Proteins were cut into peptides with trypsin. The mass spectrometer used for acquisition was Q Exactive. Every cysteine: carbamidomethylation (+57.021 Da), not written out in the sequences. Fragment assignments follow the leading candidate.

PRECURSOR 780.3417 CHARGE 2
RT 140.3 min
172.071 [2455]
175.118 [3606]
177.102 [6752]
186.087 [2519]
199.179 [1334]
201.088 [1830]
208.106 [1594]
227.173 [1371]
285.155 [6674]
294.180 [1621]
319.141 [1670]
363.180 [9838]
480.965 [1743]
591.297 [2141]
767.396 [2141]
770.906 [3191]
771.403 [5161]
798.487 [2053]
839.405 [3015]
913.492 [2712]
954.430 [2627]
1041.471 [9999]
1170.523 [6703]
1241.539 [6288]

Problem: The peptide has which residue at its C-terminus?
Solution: R, arginine.

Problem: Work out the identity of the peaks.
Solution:
175.118 → y1
177.102 → a2
186.087 → NA internal
201.088 → AE internal
319.141 → b3
363.180 → y3
591.297 → y5
839.405 → y7
954.430 → y8
1041.471 → y9
1170.523 → y10
1241.539 → y11

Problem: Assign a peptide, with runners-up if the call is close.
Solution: GFNAESDTFLDGMR - 0.98